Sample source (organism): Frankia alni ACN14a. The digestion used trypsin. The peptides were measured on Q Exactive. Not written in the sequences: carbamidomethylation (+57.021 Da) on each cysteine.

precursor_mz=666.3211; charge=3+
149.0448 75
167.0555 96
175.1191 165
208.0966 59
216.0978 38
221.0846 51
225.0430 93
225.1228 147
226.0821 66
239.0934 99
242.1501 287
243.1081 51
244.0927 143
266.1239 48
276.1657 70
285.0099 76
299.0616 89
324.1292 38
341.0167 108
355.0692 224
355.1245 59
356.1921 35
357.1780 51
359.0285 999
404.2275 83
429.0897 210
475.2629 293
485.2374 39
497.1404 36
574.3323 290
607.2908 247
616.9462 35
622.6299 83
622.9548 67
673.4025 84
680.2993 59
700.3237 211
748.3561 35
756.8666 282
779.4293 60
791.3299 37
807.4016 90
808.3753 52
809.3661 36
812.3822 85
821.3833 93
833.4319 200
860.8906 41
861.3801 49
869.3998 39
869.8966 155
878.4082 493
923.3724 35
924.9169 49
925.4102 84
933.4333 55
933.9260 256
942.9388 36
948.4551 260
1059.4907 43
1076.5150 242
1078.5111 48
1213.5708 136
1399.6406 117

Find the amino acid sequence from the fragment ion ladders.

From precursor m/z 666.3211 and charge 3+, the neutral mass comes to 1995.941 Da.

y ladder from the C-terminus, baseline water + proton = 19.018:
y1 175.1191: +156.1013 = R
y2 276.1657: +101.0466 = T
y3 404.2275: +128.0618 = Q
y4 475.2629: +71.0354 = A
y5 574.3323: +99.0694 = V
y6 673.4025: +99.0702 = V
y7 833.4319: +160.0294 = C(+57.02)
y8 948.4551: +115.0232 = D
y9 1076.5150: +128.0599 = Q
y10 1213.5708: +137.0558 = H
y ion 1399.6406: +186.0698 = a gap that fits W, or A + D, or E + G (order open)
Last y ion to whole peptide (MH+): 597.31 = residues not identified by this step

b ladder, read from the N-terminal end, beginning with a proton (1.007):
b2 242.1501: +241.1428 = a gap that fits L/I + Q (order open)
b3 356.1921: +114.0420 = N
b4 485.2374: +129.0453 = E

Joining the ladders at b 485.2374 and y 1399.6406: 113.08 = L/I

These singly charged ions give only part of the sequence: <gap 241.1428>NEL<gap 186.0698>HQDCVVAQTR. Leu and Ile weigh the same, so both are written L.

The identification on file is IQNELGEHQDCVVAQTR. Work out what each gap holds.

- IQ: calculated 241.143, observed 241.1428
- GE: calculated 186.064, observed 186.0698
Whole peptide: calculated 1995.943 Da, measured 1995.941.

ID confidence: very high
Fragment annotation:
175.1191: y1
216.0978: NE-28 internal
225.1228: b2-17
226.0821: NE-18 internal
242.1501: b2
243.1081: QN internal
244.0927: NE internal
266.1239: HQ internal
276.1657: y2
324.1292: GEH internal
356.1921: b3
357.1780: NEL internal
404.2275: y3
475.2629: y4
485.2374: b4
574.3323: y5
607.2908: y10^2+
673.4025: y6
700.3237: y12^2+
748.3561: y13-17^2+
756.8666: y13^2+
812.3822: y14-18^2+
821.3833: y14^2+
833.4319: y7
869.3998: y15-18^2+
869.8966: y15-17^2+
878.4082: y15^2+
933.4333: y16-18^2+
933.9260: y16-17^2+
948.4551: y8
1059.4907: y9-17
1076.5150: y9
1213.5708: y10
1399.6406: y12